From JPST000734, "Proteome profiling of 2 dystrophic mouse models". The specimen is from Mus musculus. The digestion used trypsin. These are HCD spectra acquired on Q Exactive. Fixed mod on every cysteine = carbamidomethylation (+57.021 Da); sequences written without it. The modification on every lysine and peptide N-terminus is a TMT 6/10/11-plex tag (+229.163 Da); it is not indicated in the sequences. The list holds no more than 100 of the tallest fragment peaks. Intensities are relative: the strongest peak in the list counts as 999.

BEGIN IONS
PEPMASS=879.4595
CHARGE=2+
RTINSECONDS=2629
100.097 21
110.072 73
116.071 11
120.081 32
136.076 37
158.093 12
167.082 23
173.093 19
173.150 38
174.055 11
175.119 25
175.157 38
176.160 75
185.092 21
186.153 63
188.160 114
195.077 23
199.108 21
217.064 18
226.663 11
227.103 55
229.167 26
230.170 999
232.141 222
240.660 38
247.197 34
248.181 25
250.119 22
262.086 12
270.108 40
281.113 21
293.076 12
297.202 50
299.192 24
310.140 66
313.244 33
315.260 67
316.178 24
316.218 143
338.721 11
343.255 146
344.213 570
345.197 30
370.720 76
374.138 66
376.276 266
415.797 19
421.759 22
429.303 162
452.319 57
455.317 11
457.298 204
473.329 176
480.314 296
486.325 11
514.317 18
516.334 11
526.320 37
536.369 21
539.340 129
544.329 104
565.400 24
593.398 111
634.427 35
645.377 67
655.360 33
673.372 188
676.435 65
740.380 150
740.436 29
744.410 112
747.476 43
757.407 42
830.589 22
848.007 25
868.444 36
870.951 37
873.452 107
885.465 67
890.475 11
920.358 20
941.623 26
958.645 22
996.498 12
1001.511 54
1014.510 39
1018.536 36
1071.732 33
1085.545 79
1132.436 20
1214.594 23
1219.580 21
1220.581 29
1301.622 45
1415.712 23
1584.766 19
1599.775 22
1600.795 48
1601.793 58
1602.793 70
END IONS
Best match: NLSQAEEW[+31.9898]YK
Confidence: 0.50
Not ruled out: NLQSAEEW[+31.9898]YK, probability 0.20
These differ by one swap of neighbours.
Fragment matches, taking the likeliest candidate: 136.076 is Imm-Y, 230.170 is intact tag, 316.218 is a1, 344.213 is b1, 376.276 is y1, 429.303 is a2, 457.298 is b2, 516.334 is a3, 526.320 is b3-H2O, 539.340 is y2, 544.329 is b3, 655.360 is b4-NH3, 740.380 is y3-NH3, 757.407 is y3, 868.444 is y4-H2O, 870.951 is parent-NH3^2+, 1001.511 is b7, 1214.594 is y7, 1219.580 is b8, 1220.581 is b8 isotope, 1301.622 is y8